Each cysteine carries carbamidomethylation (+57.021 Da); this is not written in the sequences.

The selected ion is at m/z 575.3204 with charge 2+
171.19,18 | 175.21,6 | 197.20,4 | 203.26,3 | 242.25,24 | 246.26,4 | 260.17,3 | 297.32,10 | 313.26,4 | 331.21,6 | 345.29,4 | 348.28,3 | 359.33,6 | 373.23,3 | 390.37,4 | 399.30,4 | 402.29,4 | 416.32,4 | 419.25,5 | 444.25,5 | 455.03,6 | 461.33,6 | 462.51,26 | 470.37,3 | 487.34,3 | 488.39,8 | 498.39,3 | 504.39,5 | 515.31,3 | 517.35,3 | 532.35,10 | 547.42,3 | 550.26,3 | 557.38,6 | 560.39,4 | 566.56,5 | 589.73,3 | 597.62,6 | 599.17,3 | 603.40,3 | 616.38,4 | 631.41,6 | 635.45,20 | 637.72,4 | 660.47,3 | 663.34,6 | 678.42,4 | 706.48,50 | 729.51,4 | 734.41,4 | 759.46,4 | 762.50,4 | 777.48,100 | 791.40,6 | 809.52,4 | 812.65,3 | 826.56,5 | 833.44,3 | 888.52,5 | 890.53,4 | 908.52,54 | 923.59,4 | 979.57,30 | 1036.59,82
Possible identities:
1) LGAMAAFELVK, 99%
Modifications: none
Formula: C53H88N12O14S
Precursor error: -0.1 ppm
Intensity explained: 67%
Interpreted peaks: y7 at 777.48; y10 at 1036.59; y8 at 908.52; y6 at 706.48; y9 at 979.57; b3 at 242.25; y5 at 635.45; b2 at 171.19; y4 at 488.39; b8 at 791.40; y3 at 359.33; b5 at 444.25; a4 at 345.29; y8-H2O at 890.53; y7-H2O at 759.46; y2 at 246.26; a5 at 416.32; b4 at 373.23; b6 at 515.31; y4-H2O at 470.37; a6 at 487.34

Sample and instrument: Experimental condition: run type: fraction series; organism: Candidatus Nanohaloarchaeum antarcticus with Halorubrum lacusprofundi (enrichment co-culture); material: cells (whole cell protein extract); extract: SDS-PAGE gel slice, in-gel trypsin digest; fraction: gel slice 52-95 kDa. Digestion: trypsin. Recorded on Orbitrap Fusion Lumos. Fragment m/z values are accurate only to about 0.5.